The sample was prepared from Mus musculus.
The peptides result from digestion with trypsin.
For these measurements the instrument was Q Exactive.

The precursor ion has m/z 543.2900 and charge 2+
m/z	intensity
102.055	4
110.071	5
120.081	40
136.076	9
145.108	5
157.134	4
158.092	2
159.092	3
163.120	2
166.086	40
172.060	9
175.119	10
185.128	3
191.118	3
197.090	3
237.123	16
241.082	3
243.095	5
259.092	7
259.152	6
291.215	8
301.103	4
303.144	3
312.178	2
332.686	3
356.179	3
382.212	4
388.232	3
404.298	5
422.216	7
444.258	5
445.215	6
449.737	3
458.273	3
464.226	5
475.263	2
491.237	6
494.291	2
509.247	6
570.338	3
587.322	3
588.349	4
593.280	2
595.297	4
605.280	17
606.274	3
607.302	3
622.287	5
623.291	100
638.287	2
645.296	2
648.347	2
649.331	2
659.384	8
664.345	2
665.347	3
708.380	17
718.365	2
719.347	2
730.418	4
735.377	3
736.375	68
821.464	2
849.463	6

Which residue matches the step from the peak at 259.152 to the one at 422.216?
Spacing 163.064 -> tyrosine (Y), residue mass 163.063.

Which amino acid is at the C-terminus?
The residue is phenylalanine (F).

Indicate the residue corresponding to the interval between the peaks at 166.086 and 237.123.
Gap 71.037: alanine (A), residue mass 71.037.

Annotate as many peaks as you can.
* 120.08 = immonium F
* 136.08 = immonium Y
* 145.11 = tag ion
* 157.13 = int. LA-CO
* 166.09 = y1+
* 185.13 = int. LA
* 237.12 = y2+
* 259.15 = b1+
* 422.22 = b2+
* 491.24 = b3-H2O+
* 509.25 = b3+
* 595.30 = a4+
* 605.28 = b4-H2O+
* 623.29 = b4+
* 708.38 = a5+
* 718.37 = b5-H2O+
* 719.35 = b5-NH3+
* 736.38 = b5+
* 821.46 = a6+
* 849.46 = b6+

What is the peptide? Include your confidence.
[iTRAQ4plex]-NYSNLLAF, 99%

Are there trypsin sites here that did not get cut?
It has none.

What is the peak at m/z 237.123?
It is y2+ at m/z 237.123: the last 2 residues (AF), charge 1+.

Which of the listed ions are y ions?
y1 and y2.

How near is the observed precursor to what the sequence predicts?
The expected m/z is 543.2910, making the error -1.9 ppm.